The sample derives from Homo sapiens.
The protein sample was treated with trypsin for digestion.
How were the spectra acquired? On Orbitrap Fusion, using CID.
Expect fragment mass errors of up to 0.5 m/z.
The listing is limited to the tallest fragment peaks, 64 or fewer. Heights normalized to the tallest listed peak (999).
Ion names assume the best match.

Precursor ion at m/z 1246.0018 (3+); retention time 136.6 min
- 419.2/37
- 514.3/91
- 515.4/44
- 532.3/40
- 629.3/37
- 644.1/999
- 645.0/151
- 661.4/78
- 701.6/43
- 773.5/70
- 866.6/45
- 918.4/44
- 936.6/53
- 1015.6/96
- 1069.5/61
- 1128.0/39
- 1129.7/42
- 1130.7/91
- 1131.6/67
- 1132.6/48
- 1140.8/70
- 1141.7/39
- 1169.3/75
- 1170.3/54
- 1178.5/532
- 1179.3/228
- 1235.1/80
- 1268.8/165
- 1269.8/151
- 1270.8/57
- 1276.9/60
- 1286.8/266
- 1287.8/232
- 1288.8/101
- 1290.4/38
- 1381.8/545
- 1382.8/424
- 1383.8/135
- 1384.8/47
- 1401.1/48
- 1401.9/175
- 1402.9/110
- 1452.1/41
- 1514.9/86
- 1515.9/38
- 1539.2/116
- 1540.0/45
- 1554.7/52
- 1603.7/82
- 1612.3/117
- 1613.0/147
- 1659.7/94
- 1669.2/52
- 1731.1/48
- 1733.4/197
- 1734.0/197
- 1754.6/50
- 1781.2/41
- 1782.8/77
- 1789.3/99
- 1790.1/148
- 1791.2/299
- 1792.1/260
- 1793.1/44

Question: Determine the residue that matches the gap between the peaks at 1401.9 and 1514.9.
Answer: Gap 113.0: leucine or isoleucine (L/I), residue mass 113.1.

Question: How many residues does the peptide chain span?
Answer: 28 residues.

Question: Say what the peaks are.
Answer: 419.2: b1; 514.3: y4; 532.3: b2; 629.3: y5; 644.1: y8 2+; 661.4: b3; 701.6: y9 2+; 918.4: b6-H2O; 936.6: b6; 1129.7: y17 2+; 1140.8: b8; 1141.7: b8 isotope; 1169.3: y18-H2O 2+; 1178.5: y18 2+; 1268.8: b9; 1269.8: b9 isotope; 1286.8: y8; 1287.8: y8 isotope; 1381.8: b10; 1382.8: b10 isotope; 1401.1: y22 2+; 1401.9: y9; 1402.9: y9 isotope; 1514.9: y10; 1515.9: y10 isotope; 1554.7: b23 2+; 1612.3: b24 2+; 1659.7: y27 2+ or b25-H2O 2+; 1733.4: b26 2+

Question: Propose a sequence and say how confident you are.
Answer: [+304.2071]-NLESSTGFQIPSQELASQIDPQK[+304.2071]DIEPR
Confidence: 99%